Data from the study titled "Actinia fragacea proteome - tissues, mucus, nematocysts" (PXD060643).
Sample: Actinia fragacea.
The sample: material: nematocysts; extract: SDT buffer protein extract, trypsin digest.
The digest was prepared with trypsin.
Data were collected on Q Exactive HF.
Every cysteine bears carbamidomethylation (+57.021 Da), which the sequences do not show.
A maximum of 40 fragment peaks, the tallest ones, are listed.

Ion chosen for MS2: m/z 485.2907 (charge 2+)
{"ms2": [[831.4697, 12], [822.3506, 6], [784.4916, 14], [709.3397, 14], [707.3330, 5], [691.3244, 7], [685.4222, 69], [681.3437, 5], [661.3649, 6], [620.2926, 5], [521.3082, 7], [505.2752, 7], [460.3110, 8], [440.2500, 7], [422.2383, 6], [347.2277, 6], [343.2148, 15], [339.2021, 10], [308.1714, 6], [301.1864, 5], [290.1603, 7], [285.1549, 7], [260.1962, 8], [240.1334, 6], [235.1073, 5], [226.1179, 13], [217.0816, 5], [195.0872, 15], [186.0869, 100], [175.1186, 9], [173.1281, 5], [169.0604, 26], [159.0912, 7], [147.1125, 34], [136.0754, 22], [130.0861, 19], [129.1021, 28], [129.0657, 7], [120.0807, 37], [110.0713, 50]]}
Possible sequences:
* GQVPQLTVK, probability 99%
PTMs: none
Formula: C43H76N12O13
Calculated mass: 968.5655 Da
Mass error: +1.4 ppm
Cleavages seen: 5 of 8
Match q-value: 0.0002
From protein: Uncharacterized protein LOC116306788 (LOC116306788, A0A6P8IZY1)
Neutral mass: 968.567 Da
Residues the ladder does not order: G1-Q2, P4-Q5, T7-V8
Fragment annotation: {"129.1021": "y(1)-H2O", "130.0861": "y(1)-NH3", "147.1125": "y(1)", "169.0604": "b(2)-NH3", "186.0869": "b(2)", "226.1179": "internal PQ", "285.1549": "b(3)", "339.2021": "internal PQL", "343.2148": "y(6)^2", "347.2277": "y(3)", "440.2500": "internal PQLT", "460.3110": "y(4)", "685.4222": "y(6)", "784.4916": "y(7)"}
Probable second peptide in the scan: HGLWGSALK (2+), giving b(2) 195.0872, y(2) 260.1962, b(3) 308.1714, y(6) 661.3649, b(7) 709.3397, y(8) 831.4697